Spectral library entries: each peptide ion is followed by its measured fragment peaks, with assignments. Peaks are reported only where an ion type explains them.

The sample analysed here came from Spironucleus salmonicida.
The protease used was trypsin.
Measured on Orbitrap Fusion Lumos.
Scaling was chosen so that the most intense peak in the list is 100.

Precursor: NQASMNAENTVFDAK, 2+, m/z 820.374
147.1129 : 2.9 y1
218.1498 : 22.5 y2
226.0821 : 47.3 b2-NH3
243.1087 : 100.0 b2
296.1350 : 6.5 b3-H2O
297.1187 : 19.3 b3-NH3
314.1457 : 48.4 b3
333.1765 : 23.2 y3
383.1676 : 26.1 b4-H2O
384.1507 : 6.8 b4-NH3
401.1783 : 14.6 b4
404.1605 : 4.3 ASMN internal
480.2451 : 68.2 y4
514.2088 : 6.6 b5-H2O
579.3109 : 23.4 y5
680.3609 : 20.9 y6
717.2951 : 5.4 b7
754.3470 : 4.7 y14-H2O++
754.8452 : 4.9 y14-H2O++ 13C
794.4046 : 34.9 y7
906.4238 : 4.9 y8-NH3
923.4462 : 25.6 y8
994.4846 : 57.0 y9
1091.4968 : 6.5 y10-NH3
1108.5255 : 67.2 y10
1239.5676 : 42.8 y11
1326.5999 : 73.1 y12
1397.6327 : 71.5 y13
Confidence: 99%

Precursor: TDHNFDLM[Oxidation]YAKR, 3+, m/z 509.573
120.0811 : 10.3 immonium F
136.0757 : 26.5 immonium Y
175.1189 : 30.1 y1
189.0868 : 5.3 a2
200.1390 : 2.8 AK internal
217.0816 : 3.0 b2
234.1238 : 9.6 NF-CO internal
252.1088 : 10.9 HN internal
253.0927 : 6.7 DH internal
262.1182 : 3.3 NF internal
269.1606 : 10.2 y4++
303.2132 : 10.1 y2
310.6789 : 20.1 y5-CH4SO++
336.1298 : 8.3 b3-H2O
342.6782 : 14.3 y5++
354.1410 : 13.7 b3
365.6436 : 14.9 b6++
367.2213 : 14.1 y6-CH4SO++
374.2508 : 47.0 y3
399.2200 : 13.8 y6++
437.5486 : 24.3 y10+++
468.1833 : 13.0 b4
488.2410 : 18.7 precursor-CH4SO+++
514.2037 : 21.2 DHNF internal
530.2677 : 9.3 y8++
537.3143 : 100.0 y4
615.2549 : 3.8 b5
620.3507 : 42.8 y5-CH4SO
684.3479 : 19.3 y5
712.2682 : 14.1 b6-H2O
730.2781 : 46.7 b6
733.4345 : 9.6 y6-CH4SO
797.4331 : 5.2 y6
825.3527 : 3.4 b7-H2O
843.3619 : 19.9 b7
848.4615 : 8.3 y7-CH4SO
1059.5310 : 2.8 y8
Confidence: 99%